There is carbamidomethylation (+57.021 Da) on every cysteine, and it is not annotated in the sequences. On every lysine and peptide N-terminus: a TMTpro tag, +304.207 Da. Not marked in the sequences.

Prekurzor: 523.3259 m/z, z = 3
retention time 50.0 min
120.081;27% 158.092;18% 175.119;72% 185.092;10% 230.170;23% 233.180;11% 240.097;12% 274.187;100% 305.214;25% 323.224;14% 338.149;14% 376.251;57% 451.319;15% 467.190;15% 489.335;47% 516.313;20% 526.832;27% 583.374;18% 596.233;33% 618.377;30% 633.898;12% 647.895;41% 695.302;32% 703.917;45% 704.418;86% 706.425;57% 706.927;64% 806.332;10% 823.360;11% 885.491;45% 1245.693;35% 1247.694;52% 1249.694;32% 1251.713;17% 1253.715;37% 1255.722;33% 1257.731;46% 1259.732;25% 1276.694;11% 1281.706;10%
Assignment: SKVELEVR, 98%
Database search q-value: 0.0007 | From protein: Integrin beta-3 (ITGB3, P05106) | Order taken from the database: S1-E4
Ion assignments:
120.081;27% [?] 158.092;18% [y1-NH3] 175.119;72% [y1] 185.092;10% [?] 230.170;23% [?] 233.180;11% [?] 240.097;12% [?] 274.187;100% [y2] 305.214;25% [tag ion] 323.224;14% [?] 338.149;14% [?] 376.251;57% [?] 451.319;15% [?] 467.190;15% [?] 489.335;47% [?] 516.313;20% [y4] 526.832;27% [b4++] 583.374;18% [b5++] 596.233;33% [?] 618.377;30% [?] 633.898;12% [?] 647.895;41% [b6++] 695.302;32% [?] 703.917;45% [?] 704.418;86% [?] 706.425;57% [?] 706.927;64% [?] 806.332;10% [?] 823.360;11% [?] 885.491;45% [?] 1245.693;35% [?] 1247.694;52% [?] 1249.694;32% [?] 1251.713;17% [?] 1253.715;37% [?] 1255.722;33% [?] 1257.731;46% [?] 1259.732;25% [?] 1276.694;11% [?] 1281.706;10% [?]

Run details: The origin of the sample is Homo sapiens. The proteins underwent trypsin digestion. For these measurements the instrument was Orbitrap Exploris 480 and fragmentation was done by HCD.